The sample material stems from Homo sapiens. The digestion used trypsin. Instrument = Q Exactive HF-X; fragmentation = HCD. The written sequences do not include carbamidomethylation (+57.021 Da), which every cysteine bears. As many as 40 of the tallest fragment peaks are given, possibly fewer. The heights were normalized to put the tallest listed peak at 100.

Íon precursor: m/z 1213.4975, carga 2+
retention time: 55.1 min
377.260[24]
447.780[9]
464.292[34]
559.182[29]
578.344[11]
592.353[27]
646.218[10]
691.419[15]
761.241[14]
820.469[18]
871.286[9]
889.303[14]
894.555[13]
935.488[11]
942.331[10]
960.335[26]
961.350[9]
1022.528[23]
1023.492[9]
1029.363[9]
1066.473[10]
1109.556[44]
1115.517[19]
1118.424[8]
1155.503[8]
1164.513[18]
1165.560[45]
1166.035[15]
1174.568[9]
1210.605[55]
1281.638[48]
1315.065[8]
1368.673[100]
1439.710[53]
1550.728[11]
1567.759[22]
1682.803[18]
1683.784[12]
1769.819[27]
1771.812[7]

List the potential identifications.
  MGS(+79.97)DGESDQASATSSDEVQSPVR(+6.02) (0.98)

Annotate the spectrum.
* 377.260 = y3
* 464.292 = y4
* 559.182 = b6-H3PO4
* 592.353 = y5
* 646.218 = b7-H3PO4
* 691.419 = y6
* 761.241 = b8-H3PO4
* 820.469 = y7
* 889.303 = b9-H3PO4
* 935.488 = y8
* 960.335 = b10-H3PO4
* 1022.528 = y9
* 1109.556 = y10
* 1118.424 = b12-H3PO4
* 1164.513 = p-H3PO4++
* 1210.605 = y11
* 1281.638 = y12
* 1368.673 = y13
* 1439.710 = y14
* 1550.728 = y15-NH3
* 1567.759 = y15
* 1682.803 = y16
* 1769.819 = y17

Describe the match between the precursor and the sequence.
Calculation gives m/z 1213.4915, hence an error of +5.0 ppm.

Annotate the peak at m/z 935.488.
The peak at m/z 935.488 is y8: the last 8 residues (DEVQSPVR), charge 1+.